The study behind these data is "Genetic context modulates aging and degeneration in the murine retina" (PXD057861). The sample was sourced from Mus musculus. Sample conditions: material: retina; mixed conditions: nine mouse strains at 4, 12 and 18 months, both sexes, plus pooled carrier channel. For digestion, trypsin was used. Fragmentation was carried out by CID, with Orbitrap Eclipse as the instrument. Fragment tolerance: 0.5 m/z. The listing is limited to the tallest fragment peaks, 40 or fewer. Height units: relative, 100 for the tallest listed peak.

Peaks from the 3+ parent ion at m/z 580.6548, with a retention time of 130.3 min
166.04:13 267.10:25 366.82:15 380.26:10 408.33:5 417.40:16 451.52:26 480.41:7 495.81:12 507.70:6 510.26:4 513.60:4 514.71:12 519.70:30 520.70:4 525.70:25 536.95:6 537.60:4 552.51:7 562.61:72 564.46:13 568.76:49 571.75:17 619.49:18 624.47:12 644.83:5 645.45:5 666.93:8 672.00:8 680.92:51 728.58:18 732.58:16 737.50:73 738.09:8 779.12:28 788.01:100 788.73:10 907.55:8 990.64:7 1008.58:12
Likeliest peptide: (+304.21)-SNLLTQDNGILTF, probability 0.90
PTMs: a TMTpro tag on the N-terminus | Theoretical neutral mass: 1738.9426 Da | Intensity explained: 57% | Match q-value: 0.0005 | Neutral mass: 1738.943 Da | Residues whose order the peaks leave open: S1-L3, Q6-G9
Fragment matches: 166.04 (y1), 267.10 (y2), 366.82 (b4++), 380.26 (y3), 417.40 (b5++), 552.51 (y10-H2O++), 619.49 (b3), 624.47 (b9++), 672.00 (b10-H2O++), 680.92 (b10++), 728.58 (b11-H2O++), 732.58 (b4), 737.50 (b11++), 779.12 (b12-H2O++), 788.01 (b12++), 907.55 (y8), 990.64 (y9-H2O), 1008.58 (y9)